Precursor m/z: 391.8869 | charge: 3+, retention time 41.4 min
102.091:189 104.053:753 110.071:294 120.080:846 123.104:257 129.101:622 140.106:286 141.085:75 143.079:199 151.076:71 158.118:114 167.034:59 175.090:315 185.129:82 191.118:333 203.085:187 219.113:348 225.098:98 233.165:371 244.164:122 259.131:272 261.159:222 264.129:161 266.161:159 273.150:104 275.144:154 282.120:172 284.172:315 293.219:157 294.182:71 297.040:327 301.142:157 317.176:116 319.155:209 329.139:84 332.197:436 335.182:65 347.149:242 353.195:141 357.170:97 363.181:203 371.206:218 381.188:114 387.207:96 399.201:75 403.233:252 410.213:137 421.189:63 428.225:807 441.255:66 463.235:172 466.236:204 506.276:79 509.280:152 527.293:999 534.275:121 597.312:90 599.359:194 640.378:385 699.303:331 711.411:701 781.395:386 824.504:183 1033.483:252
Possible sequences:
* MAFLAIVGSHK: confident
Modified residues: none; Formula: C54H88N14O13S; Calculated mass: 1172.6376 Da; Precursor error: +1.1 ppm; Bonds covered: 8 of 10; Observed mass: 1172.639 Da; Order taken from the database: M1-A2, H10-K11
Fragment assignments:
284.17 → y2
371.21 → y3
428.23 → y4
527.29 → y5
640.38 → y6
711.41 → y7
824.50 → y8
203.09 → b2
463.24 → b4
534.28 → b5
129.10 → y1-H2O
266.16 → y2-H2O
353.20 → y3-H2O
410.21 → y4-H2O
509.28 → y5-H2O
175.09 → a2
506.28 → a5
185.13 → internal LA
191.12 → internal AF-CO
219.11 → internal AF
225.10 → internal SH
233.17 → internal FL-CO
261.16 → internal FL
282.12 → internal GSH
332.20 → internal AFL
381.19 → internal VGSH
403.23 → internal AFLA
104.05 → imm. M
110.07 → imm. H
120.08 → imm. F

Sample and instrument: enzyme=trypsin.